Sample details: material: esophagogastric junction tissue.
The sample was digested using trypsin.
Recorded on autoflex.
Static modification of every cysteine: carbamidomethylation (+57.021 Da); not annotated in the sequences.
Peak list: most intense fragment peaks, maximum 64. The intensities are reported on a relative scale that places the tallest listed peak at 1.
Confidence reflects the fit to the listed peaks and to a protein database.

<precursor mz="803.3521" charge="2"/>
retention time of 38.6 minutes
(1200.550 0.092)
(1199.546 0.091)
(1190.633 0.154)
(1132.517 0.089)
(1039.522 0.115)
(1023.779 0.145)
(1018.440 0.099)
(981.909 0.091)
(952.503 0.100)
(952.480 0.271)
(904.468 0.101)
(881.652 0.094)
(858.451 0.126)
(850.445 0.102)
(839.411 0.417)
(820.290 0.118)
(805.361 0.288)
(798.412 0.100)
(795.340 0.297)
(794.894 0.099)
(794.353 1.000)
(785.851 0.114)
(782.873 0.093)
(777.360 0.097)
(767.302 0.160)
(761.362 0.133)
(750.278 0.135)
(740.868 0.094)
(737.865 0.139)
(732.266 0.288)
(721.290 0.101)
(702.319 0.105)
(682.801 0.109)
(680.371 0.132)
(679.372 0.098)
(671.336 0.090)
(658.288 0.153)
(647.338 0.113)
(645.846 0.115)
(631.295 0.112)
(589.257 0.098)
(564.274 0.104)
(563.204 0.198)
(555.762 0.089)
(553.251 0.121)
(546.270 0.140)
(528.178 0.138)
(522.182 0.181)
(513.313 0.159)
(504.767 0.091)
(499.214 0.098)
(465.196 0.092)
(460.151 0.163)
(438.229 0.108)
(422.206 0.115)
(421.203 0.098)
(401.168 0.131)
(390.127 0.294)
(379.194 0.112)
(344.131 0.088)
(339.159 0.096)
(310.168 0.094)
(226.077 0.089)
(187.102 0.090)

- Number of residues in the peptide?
  A total of 12 residues.

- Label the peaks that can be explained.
  438.229 y3 +QYK, 679.372 y5 +LQ, 839.411 y6 +C, 952.503 y7 +I, 1039.522 y8 +S, 1199.546 y9 +C, 767.302 b6, 421.203 y3-17, 390.127 b3-17, 750.278 b6-17, 794.353 precursor-18^2+, 1200.550 y9 M+1

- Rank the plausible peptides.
  1. QDYCSICLQQYK, 99%

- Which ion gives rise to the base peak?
  At m/z 794.353 the ion is precursor-18^2+, which denotes the whole peptide after loss of water.

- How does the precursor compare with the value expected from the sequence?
  Referenced to the computed m/z of 803.3554, the error is -4.1 ppm.

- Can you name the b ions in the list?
  b6.

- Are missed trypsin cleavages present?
  Missed cleavages: none.